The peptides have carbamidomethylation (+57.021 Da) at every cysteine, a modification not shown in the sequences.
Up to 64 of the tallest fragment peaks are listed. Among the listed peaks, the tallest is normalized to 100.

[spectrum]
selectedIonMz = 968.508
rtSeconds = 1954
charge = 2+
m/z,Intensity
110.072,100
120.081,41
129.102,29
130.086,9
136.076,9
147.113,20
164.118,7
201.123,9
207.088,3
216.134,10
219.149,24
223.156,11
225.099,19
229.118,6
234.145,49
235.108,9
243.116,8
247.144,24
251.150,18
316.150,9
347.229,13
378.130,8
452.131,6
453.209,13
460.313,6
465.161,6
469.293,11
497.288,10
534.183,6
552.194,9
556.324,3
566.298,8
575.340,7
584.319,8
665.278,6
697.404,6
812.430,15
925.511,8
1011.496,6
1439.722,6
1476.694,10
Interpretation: VFLHSLDISSFDDLISK, 0.99
Modified residues: none | Theoretical neutral mass: 1934.9989 Da | Explained intensity: 90% | Bond coverage: 11 of 16 | Observed mass: 1935.001 Da
Interpreted peaks: 110.072 Imm-H | 120.081 Imm-F | 129.102 y1-H2O | 130.086 y1-NH3 | 147.113 y1 | 201.123 int SL | 207.088 int HS-H2O | 216.134 y2-H2O | 219.149 a2 | 223.156 int LH-CO | 225.099 int HS | 229.118 int LD | 234.145 y2 | 235.108 int SF | 247.144 b2 | 251.150 int LH | 316.150 int SLD | 347.229 y3 | 378.130 int FDD | 453.209 int HSLD | 460.313 y4 | 465.161 int SFDD | 469.293 a4 | 497.288 b4 | 556.324 a5 | 575.340 y5 | 584.319 b5 | 697.404 b6 | 812.430 b7 | 925.511 b8 | 1011.496 y9 | 1439.722 y13 | 1476.694 b13

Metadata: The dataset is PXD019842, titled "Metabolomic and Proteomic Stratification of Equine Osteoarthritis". Source species: Equus caballus. Recorded for this sample: material: synovial fluid; extract: ProteoMiner depleted. Digestion protease: trypsin. Instrument = Q Exactive.